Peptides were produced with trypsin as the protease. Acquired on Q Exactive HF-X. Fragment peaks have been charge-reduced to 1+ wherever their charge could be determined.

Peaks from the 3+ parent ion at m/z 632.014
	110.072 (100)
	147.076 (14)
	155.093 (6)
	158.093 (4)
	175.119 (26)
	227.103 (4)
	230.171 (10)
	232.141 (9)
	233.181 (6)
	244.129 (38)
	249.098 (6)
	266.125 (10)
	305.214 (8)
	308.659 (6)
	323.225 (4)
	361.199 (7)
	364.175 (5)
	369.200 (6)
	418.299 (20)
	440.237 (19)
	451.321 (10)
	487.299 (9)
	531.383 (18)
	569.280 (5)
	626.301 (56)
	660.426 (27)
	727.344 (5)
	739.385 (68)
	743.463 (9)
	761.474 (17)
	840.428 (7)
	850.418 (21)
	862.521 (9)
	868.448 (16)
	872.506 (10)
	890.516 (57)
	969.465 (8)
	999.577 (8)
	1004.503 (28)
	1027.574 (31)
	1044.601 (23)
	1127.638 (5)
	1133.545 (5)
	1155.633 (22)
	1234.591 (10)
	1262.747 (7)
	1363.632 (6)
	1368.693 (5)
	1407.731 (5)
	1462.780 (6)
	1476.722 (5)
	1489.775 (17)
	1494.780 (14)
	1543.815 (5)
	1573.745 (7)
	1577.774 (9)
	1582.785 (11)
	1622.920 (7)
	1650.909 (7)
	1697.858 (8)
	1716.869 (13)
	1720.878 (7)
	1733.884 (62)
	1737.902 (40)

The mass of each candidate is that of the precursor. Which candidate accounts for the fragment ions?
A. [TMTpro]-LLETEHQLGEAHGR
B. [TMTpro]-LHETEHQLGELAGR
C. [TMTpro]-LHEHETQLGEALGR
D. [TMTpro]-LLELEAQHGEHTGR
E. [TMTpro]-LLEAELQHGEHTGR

Answer: A
Matched fragment ions of the b and y series: 19 for A, 4 for B, 4 for C, 8 for D and 8 for E.

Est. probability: 90%
Peak identities: 110.072 (imm. H); 158.093 (y1-NH3); 175.119 (y1); 232.141 (y2); 266.125 (internal HQ); 305.214 (tag ion); 369.200 (y3); 418.299 (b1); 440.237 (y4); 531.383 (b2); 569.280 (y5); 626.301 (y6); 660.426 (b3); 739.385 (y7); 743.463 (b4-H2O); 761.474 (b4); 850.418 (y8-NH3); 862.521 (a5); 872.506 (b5-H2O); 890.516 (b5); 999.577 (a6); 1004.503 (y9); 1027.574 (b6); 1127.638 (a7); 1133.545 (y10); 1155.633 (b7); 1234.591 (y11); 1363.632 (y12); 1476.722 (y13)